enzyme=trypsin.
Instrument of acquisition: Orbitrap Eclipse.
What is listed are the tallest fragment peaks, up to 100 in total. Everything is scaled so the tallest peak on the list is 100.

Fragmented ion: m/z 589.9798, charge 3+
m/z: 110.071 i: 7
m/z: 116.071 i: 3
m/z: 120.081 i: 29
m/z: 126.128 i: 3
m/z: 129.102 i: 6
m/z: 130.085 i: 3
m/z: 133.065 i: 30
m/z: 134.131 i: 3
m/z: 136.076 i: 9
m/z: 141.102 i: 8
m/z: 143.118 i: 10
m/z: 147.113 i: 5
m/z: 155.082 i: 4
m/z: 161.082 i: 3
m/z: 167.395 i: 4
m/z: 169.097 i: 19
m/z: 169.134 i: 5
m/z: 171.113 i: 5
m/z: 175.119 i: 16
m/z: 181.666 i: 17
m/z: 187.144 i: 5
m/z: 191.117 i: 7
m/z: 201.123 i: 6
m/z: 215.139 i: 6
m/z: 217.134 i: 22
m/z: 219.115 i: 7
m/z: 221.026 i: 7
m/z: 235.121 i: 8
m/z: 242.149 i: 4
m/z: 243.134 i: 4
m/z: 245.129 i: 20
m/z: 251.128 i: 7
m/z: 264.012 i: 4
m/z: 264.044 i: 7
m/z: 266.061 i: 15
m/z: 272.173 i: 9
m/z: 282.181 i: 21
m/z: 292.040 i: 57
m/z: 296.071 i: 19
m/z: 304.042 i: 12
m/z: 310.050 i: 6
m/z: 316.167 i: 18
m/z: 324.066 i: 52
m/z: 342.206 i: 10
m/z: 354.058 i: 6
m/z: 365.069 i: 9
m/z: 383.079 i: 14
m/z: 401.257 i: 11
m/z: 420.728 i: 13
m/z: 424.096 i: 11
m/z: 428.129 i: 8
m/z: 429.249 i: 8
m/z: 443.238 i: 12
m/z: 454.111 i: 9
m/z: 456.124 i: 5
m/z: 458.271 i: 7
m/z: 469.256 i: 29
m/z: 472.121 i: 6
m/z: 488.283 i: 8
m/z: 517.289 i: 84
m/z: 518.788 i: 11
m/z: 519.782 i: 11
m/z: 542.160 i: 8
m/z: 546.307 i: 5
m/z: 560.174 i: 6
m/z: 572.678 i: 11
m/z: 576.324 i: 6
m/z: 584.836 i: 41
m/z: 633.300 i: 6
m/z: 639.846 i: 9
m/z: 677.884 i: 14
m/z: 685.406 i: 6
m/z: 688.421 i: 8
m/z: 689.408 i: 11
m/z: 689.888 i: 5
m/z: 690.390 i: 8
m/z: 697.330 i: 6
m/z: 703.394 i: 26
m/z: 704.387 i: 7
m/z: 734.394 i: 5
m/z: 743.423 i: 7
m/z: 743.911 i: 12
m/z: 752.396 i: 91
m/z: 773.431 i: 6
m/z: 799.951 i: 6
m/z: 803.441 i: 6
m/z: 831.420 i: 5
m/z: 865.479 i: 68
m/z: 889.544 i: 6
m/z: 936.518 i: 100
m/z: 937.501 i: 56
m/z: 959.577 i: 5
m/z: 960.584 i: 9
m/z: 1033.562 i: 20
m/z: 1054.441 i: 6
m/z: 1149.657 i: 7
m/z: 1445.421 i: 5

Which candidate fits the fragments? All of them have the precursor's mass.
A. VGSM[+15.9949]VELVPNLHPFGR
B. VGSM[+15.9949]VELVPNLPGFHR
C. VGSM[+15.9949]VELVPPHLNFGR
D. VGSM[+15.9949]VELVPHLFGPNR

The answer is D.

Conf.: 99%
Fragment assignments: 110.071 immonium H; 120.081 immonium F; 129.102 a2; 175.119 y1; 420.728 y7++; 443.238 y4; 469.256 y8++; 518.788 y9++; 639.846 y11++; 703.394 y6; 831.420 b8; 937.501 y8; 1149.657 y10
Likely co-fragmented peptide: FPALYTELAR, 2+, precursor 590.82. Ions: 245.129 b2; 316.167 b3; 429.249 b4; 488.283 y4; 752.396 y6; 865.479 y7; 936.518 y8; 1033.562 y9